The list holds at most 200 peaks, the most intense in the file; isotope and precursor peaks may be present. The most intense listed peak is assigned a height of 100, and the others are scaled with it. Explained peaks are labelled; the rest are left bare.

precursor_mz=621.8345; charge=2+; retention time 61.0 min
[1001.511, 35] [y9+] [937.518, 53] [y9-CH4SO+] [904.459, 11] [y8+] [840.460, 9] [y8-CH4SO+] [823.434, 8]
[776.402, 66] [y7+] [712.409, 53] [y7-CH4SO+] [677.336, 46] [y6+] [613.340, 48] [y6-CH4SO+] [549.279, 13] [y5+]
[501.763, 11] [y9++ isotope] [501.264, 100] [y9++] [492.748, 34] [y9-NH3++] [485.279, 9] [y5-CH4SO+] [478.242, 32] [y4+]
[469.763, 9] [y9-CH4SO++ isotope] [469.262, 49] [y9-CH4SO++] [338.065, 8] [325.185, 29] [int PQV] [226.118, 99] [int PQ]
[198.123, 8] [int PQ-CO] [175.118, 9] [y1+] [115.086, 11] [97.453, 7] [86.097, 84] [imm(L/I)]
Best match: AGLPQVQAGVM[Oxidation]R [0.99]
Modifications: oxidation on M11; Elemental formula: C52H91N17O16S; Mass error: -0.5 ppm; Explained intensity: 96%; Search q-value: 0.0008; Protein: Importin N-terminal domain-containing protein (CHLRE_13g562450v5, A0A2K3CZ13); Position in protein: 889-900; Neutral mass: 1241.654 Da; Order not fixed by the main ion series: A1-L3, G9-M11

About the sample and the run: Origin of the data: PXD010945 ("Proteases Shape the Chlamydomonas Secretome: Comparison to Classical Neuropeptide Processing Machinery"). The sample was prepared from Chlamydomonas reinhardtii. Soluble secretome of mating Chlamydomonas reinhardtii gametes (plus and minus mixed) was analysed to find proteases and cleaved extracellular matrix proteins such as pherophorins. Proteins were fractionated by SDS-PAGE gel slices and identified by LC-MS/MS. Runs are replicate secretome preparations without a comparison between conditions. The digestion used trypsin. Instrument of acquisition: Orbitrap Fusion.